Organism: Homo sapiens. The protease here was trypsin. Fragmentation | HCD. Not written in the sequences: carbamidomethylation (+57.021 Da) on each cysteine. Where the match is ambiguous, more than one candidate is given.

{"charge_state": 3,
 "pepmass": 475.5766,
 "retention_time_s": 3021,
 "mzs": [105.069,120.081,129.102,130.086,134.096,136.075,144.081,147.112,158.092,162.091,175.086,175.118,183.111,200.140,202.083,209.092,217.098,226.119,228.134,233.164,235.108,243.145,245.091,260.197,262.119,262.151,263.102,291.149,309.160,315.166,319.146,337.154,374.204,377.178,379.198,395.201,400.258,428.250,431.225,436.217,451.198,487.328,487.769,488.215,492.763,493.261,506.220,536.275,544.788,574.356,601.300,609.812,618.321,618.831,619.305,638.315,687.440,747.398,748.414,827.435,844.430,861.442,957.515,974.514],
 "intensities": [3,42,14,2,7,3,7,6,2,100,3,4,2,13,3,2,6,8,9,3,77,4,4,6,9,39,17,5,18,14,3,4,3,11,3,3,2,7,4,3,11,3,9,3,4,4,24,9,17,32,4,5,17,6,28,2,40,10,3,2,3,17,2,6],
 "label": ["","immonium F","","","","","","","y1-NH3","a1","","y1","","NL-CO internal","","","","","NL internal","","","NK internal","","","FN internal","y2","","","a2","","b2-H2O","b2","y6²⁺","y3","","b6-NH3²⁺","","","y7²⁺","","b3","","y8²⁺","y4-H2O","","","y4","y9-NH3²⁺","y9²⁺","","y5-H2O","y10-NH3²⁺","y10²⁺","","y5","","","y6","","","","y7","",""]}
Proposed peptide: (+42.01)-FFNLNKLEDSR
Certainty: 0.99
PTMs: acetylation on the N-terminus
Elemental formula: C64H97N17O20
Matched intensity: 57%
Bond coverage: 10 of 10